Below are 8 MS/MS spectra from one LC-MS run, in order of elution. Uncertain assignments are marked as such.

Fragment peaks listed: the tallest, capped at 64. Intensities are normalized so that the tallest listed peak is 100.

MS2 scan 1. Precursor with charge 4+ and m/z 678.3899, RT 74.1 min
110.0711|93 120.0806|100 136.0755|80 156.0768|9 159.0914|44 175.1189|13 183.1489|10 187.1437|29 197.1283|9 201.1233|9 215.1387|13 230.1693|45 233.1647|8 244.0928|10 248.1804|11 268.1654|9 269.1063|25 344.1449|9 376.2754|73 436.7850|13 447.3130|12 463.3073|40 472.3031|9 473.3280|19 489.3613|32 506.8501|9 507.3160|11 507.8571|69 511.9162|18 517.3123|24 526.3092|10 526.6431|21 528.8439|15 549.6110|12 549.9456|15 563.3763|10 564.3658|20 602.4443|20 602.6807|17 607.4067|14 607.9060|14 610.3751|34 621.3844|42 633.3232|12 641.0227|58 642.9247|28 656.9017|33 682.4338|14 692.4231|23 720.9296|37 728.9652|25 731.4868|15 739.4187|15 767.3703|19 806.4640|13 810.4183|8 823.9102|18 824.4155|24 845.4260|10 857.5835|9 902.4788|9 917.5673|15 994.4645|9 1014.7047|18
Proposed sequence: MGGSSGALYGLFLTAAAQPLK(tmt)AK(tmt) [90%]
Modifications: a TMT 6/10/11-plex tag on K21 and a TMT 6/10/11-plex tag on K23
Explained intensity: 33%
Observed mass: 2709.530 Da
Order not shown by the fragments: M1-L11, F12-L13, T14-A15, A17-Q18, P19-K21
Marked peaks:
| m/z | ion |
|---|---|
| 120.0806 | imm. F |
| 136.0755 | imm. Y |
| 376.2754 | y1 |
| 507.8571 | y5^2 |
| 230.1693 | cleaved tag |
| 642.9247 | y8^2 |
| 728.9652 | y10^2 |
| 1014.7047 | y5 |
| 607.9060 | y7^2 13C |
| 607.4067 | y7^2 |
| 447.3130 | y2 |
| 563.3763 | y6-17^2 |
| 994.4645 | b11 |

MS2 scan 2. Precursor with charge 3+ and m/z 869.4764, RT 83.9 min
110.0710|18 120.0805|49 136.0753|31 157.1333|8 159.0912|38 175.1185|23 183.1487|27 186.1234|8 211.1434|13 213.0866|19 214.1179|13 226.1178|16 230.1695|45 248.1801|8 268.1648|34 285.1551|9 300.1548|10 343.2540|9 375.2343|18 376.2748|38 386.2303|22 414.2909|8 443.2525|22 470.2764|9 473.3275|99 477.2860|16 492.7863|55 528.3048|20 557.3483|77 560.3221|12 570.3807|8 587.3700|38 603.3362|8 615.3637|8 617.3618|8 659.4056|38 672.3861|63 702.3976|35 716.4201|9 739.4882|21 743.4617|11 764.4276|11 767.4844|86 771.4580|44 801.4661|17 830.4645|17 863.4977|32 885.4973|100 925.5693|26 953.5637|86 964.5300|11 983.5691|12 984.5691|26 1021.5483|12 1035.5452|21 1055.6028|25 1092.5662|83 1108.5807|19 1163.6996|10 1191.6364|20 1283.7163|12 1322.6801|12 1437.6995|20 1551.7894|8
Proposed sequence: (tmt)-LAGSGGVNVAIDMVGGDVFLESLR with an M+1 precursor [90%]
Modifications: a TMT 6/10/11-plex tag on the N-terminus
Explained intensity: 43%
Observed mass: 2605.407 Da (M+1 peak)
Order not shown by the fragments: G3-G5, G16-D17, L20-E21, S22-L23
Marked peaks:
| m/z | ion |
|---|---|
| 885.4973 | b8 |
| 1092.5662 | y10 |
| 672.3861 | b6 |
| 120.0805 | imm. F |
| 230.1695 | cleaved tag |
| 771.4580 | b7 |
| 587.3700 | a5 |
| 863.4977 | y7 |
| 984.5691 | b9 |
| 1055.6028 | b10 |
| 175.1185 | y1 |
| 443.2525 | int LESL |
| 1035.5452 | y9 |
| 1191.6364 | y11 |
| 1437.6995 | y13 |
| 375.2343 | y3 |
| 214.1179 | int GGV |
| 1322.6801 | y12 |
| 1283.7163 | b12 |
| 764.4276 | y6 |
| 743.4617 | a7 |
| 300.1548 | int AID |
| 285.1551 | int NVA |
| 343.2540 | b1 |
| 617.3618 | y5 |
| 414.2909 | b2 |
| 615.3637 | b5 |

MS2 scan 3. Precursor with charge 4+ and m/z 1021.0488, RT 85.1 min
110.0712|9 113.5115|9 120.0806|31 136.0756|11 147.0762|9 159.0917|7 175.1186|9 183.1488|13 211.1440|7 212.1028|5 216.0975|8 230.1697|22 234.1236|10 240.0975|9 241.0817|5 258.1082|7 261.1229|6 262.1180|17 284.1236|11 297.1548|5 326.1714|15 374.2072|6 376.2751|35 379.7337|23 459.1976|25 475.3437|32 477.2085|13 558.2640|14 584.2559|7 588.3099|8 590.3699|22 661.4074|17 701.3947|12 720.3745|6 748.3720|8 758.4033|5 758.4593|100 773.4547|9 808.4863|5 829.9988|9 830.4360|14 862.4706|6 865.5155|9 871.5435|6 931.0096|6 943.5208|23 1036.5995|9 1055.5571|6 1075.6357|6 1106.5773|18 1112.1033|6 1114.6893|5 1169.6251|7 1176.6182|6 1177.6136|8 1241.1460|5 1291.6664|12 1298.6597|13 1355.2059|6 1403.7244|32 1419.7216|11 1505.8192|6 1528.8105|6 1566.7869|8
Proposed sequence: NFNTVPYIVGINK(tmt)QEC(cam)GWLLPTMTGFLPADVK(tmt) [90%]
Modifications: a TMT 6/10/11-plex tag on K13, carbamidomethylation on C16 and a TMT 6/10/11-plex tag on K32
Explained intensity: 57%
Observed mass: 4080.166 Da
Order not shown by the fragments: N1-F2, N3-T4, V5-L20, P21-T24, G25-F26
Marked peaks:
| m/z | ion |
|---|---|
| 758.4593 | y5 |
| 376.2751 | y1 |
| 475.3437 | y2 |
| 120.0806 | imm. F |
| 459.1976 | b4-18 |
| 379.7337 | y5^2 |
| 590.3699 | y3 |
| 230.1697 | cleaved tag |
| 262.1180 | b2 |
| 661.4074 | y4 |
| 558.2640 | b5-18 |
| 477.2085 | b4 |
| 183.1488 | int LP-28 |
| 284.1236 | int PAD |
| 136.0756 | imm. Y |
| 234.1236 | a2 |
| 240.0975 | int QE-18 |
| 216.0975 | int NT |
| 159.0917 | imm. W |
| 211.1440 | int LP |
| 258.1082 | int QE |
| 1075.6357 | y8 |
| 871.5435 | y6 |
| 261.1229 | int PY |
| 1505.8192 | y12 |
| 374.2072 | int PYI |

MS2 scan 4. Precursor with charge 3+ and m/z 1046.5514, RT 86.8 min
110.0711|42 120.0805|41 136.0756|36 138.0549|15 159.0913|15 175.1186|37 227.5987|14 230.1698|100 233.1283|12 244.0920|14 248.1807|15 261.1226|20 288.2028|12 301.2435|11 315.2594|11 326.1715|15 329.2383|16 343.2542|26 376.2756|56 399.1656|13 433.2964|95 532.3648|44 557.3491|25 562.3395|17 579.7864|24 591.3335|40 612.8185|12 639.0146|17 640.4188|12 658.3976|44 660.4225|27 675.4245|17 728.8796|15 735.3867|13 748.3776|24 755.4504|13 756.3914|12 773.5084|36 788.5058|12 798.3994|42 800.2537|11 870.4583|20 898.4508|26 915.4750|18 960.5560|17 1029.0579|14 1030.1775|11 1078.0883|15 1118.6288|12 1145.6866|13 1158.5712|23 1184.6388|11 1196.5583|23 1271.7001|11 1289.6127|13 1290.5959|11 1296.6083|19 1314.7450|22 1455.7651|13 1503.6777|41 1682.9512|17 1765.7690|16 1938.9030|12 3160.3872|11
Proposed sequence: (tmt)-IVDTPC(cam)NEMNTDIFLEEIIQVGK(tmt) with an M+1 precursor [99%]
Modifications: a TMT 6/10/11-plex tag on the N-terminus, carbamidomethylation on C6 and a TMT 6/10/11-plex tag on K23
Explained intensity: 39%
Observed mass: 3136.632 Da (M+1 peak)
Order not shown by the fragments: V2-D3, N7-E8, N10-I18
Marked peaks:
| m/z | ion |
|---|---|
| 230.1698 | cleaved tag |
| 433.2964 | y2 |
| 376.2756 | y1 |
| 532.3648 | y3 |
| 658.3976 | b4 |
| 120.0805 | imm. F |
| 773.5084 | y5 |
| 660.4225 | y4 |
| 343.2542 | b1 |
| 557.3491 | b3 |
| 1158.5712 | b8 |
| 915.4750 | b6 |
| 1289.6127 | b9 |
| 755.4504 | b5 |
| 315.2594 | a1 |

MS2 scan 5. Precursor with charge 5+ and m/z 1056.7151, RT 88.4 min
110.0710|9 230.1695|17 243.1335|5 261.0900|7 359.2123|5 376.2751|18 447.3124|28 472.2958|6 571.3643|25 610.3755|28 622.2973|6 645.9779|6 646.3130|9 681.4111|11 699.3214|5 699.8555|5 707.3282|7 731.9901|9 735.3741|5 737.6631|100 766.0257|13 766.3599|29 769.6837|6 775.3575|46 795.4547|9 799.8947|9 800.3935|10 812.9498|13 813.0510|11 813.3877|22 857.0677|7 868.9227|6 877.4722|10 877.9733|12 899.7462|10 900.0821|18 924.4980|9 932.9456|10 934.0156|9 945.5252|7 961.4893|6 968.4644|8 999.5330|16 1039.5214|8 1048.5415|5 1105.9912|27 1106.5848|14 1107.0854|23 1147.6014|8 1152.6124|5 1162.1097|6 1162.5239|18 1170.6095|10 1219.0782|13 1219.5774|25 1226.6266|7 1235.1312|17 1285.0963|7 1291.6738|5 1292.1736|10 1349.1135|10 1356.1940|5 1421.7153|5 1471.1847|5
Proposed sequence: (tmt)-EIVPYNMAHNAEHEAC(cam)DLLMEIEQVDMLEK(tmt)DIDENAYAK(tmt) with an M+1 precursor [95%]
Modifications: a TMT 6/10/11-plex tag on the N-terminus, carbamidomethylation on C16, a TMT 6/10/11-plex tag on K30 and a TMT 6/10/11-plex tag on K39
Explained intensity: 88%
Observed mass: 5278.539 Da (M+1 peak)
Order not shown by the fragments: P4-N6, M7-A8, H9-N10, H13-E14, V25-D26, K30-D31
Marked peaks:
| m/z | ion |
|---|---|
| 737.6631 | b17^3 |
| 775.3575 | b18^3 |
| 610.3755 | y3 |
| 447.3124 | y2 |
| 1105.9912 | b17^2 |
| 571.3643 | b3 |
| 1219.5774 | b19^2 13C |
| 1107.0854 | y15^2 13C |
| 813.3877 | b19^3 13C |
| 376.2751 | y1 |
| 900.0821 | b21^3 13C |
| 1162.5239 | b18^2 |
| 1235.1312 | y17^2 |
| 230.1695 | cleaved tag |
| 999.5330 | y13^2 |
| 1106.5848 | y15^2 |
| 812.9498 | y10^2 |
| 1219.0782 | b19^2 |
| 877.9733 | y11^2 13C |
| 813.0510 | b19^3 |
| 681.4111 | y4 |
| 1170.6095 | y16^2 |
| 1292.1736 | y18^2 13C |
| 932.9456 | b14^2 |
| 800.3935 | b12^2 13C |
| 1349.1135 | b21^2 |
| 877.4722 | y11^2 |
| 899.7462 | b21^3 |
| 924.4980 | y6 |
| 934.0156 | y12^2 |
| 795.4547 | y5 |
| 646.3130 | b15^3 13C |
| 110.0710 | imm. H |
| 799.8947 | b12^2 |
| 1039.5214 | y7 |
| 968.4644 | b15^2 |
| 1147.6014 | b8 |
| 261.0900 | int ME |
| 1226.6266 | y17-17^2 |
| 945.5252 | b6 |
| 472.2958 | b2 |
| 622.2973 | b14^3 |
| 645.9779 | b15^3 |
| 699.8555 | b10^2 |
| 243.1335 | int EI |
| 359.2123 | b1 |
| 699.3214 | b16^3 |
| 1291.6738 | y18^2 |
| 1356.1940 | y19^2 |
| 1421.7153 | y20^2 |
| 735.3741 | b11^2 |
| 1152.6124 | y8 |
| 1048.5415 | y14-17^2 |

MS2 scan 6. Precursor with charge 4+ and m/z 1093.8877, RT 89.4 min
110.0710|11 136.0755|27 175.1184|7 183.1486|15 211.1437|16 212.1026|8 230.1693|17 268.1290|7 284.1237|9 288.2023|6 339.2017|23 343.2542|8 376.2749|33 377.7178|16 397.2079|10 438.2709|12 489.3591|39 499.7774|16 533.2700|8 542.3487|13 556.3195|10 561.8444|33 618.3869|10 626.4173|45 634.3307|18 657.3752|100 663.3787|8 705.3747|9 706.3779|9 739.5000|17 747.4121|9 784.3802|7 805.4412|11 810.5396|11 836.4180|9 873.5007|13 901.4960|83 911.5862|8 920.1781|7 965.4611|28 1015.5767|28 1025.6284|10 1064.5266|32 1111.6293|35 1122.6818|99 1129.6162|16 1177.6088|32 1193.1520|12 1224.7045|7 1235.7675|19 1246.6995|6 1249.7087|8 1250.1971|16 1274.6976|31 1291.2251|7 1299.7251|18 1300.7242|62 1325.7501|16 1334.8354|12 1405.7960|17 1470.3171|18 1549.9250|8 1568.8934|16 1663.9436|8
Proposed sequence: (tmt)-LAQDPFPLYPGELLEK(tmt)DITPLQVVLPNTALHLK(tmt) with an M+2 precursor [55%] or (tmt)-LAQDPFPLYPGELLEK(tmt)DITPLQ(deam)VVLPNTALHLK(tmt) with an M+1 precursor [40%]
A deamidated peptide is hard to tell from a heavier isotope of the unmodified one.
Observed mass: 4371.522 Da (M+2 peak)
Marked peaks (top candidate):
| m/z | ion |
|---|---|
| 657.3752 | b4 |
| 1122.6818 | y8 |
| 901.4960 | b6 |
| 626.4173 | y3 |
| 489.3591 | y2 |
| 1111.6293 | b8 |
| 376.2749 | y1 |
| 561.8444 | y8^2 |
| 1274.6976 | b9 |
| 136.0755 | imm. Y |
| 339.2017 | int PLQ |
| 1235.7675 | y9 |
| 634.3307 | int PNTALH |
| 230.1693 | cleaved tag |
| 739.5000 | y4 |
| 211.1437 | int PL |
| 183.1486 | int PL-28 |
| 542.3487 | b3 |
| 873.5007 | a6 |
| 1193.1520 | b17^2 |
| 438.2709 | int PLQV |
| 1334.8354 | y10 |
| 110.0710 | imm. H |
| 810.5396 | y5 |
| 397.2079 | int PGEL |
| 618.3869 | y9^2 |
| 1025.6284 | y7 |
| 284.1237 | int PGE |
| 1249.7087 | b18^2 |
| 911.5862 | y6 |
| 212.1026 | int PN |
| 343.2542 | b1 |
| 1291.2251 | b19-18^2 |
| 1246.6995 | a9 |

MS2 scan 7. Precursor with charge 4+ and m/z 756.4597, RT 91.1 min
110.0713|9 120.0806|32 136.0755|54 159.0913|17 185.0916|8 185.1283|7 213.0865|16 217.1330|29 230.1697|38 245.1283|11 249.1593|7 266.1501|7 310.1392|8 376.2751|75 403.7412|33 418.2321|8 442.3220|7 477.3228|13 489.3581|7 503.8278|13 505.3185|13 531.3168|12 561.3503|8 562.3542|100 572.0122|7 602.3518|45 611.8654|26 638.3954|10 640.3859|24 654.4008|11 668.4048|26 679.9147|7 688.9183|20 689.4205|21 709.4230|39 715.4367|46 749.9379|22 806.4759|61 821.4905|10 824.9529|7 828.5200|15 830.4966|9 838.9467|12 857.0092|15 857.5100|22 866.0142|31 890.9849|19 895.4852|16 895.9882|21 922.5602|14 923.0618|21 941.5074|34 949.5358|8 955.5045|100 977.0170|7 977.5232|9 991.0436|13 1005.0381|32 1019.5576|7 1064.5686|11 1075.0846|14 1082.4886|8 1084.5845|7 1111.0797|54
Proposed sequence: (tmt)-IFK(tmt)PSPFTPVSALLLAEIYTK(tmt) [90%]
Modifications: a TMT 6/10/11-plex tag on the N-terminus, a TMT 6/10/11-plex tag on K3 and a TMT 6/10/11-plex tag on K21
Explained intensity: 29%
Observed mass: 3021.810 Da
Order not shown by the fragments: I1-F7, P9-S11, L14-I18
Marked peaks:
| m/z | ion |
|---|---|
| 376.2751 | y1 |
| 136.0755 | imm. Y |
| 230.1697 | cleaved tag |
| 120.0806 | imm. F |
| 866.0142 | b12^2 |
| 640.3859 | y3 |
| 857.5100 | b12-18^2 13C |
| 689.4205 | int FK(tmt)PS |
| 923.0618 | b13^2 13C |
| 688.9183 | b8^2 |
| 857.0092 | b12-18^2 |
| 922.5602 | b13^2 |
| 477.3228 | y2 |
| 821.4905 | b11-18^2 |
| 638.3954 | b7^2 |
| 830.4966 | b11^2 |
| 679.9147 | b8-18^2 |

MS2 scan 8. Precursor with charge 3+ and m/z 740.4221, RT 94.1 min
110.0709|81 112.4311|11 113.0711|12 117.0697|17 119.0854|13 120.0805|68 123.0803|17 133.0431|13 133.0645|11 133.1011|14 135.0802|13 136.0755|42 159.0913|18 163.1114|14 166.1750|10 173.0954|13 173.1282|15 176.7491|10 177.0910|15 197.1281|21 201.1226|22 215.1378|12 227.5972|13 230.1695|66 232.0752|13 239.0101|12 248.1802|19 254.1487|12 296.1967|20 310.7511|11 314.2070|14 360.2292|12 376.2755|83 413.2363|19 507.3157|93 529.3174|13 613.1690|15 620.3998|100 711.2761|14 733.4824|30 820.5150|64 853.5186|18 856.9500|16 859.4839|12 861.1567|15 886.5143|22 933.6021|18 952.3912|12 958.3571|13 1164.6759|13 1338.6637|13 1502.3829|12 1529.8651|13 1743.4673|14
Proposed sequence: ITVVGVGAVGMAC(cam)AISILMK(tmt) [99%]
Modifications: carbamidomethylation on C13 and a TMT 6/10/11-plex tag on K20
Explained intensity: 44%
Observed mass: 2218.244 Da
Order not shown by the fragments: I1-T2, V4-G10, M11-A12, C13-A14
Marked peaks:
| m/z | ion |
|---|---|
| 620.3998 | y3 |
| 507.3157 | y2 |
| 376.2755 | y1 |
| 230.1695 | cleaved tag |
| 820.5150 | y5 |
| 733.4824 | y4 |
| 197.1281 | b2-18 |
| 296.1967 | b3-18 |
| 853.5186 | b10 |
| 933.6021 | y6 |
| 314.2070 | b3 |
| 133.0431 | imm. C(cam) |
| 1164.6759 | y8 |
| 215.1378 | b2 |

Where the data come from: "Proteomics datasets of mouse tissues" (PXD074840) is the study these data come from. Source species: Mus musculus. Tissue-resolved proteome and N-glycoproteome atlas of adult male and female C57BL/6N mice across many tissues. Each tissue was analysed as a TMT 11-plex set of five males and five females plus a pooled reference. The sample: strain: C57BL/6N; sex: male and female mixed in TMT set. The protein sample was treated with trypsin for digestion. The instrument in this experiment was Orbitrap Exploris 240; ions were fragmented by HCD.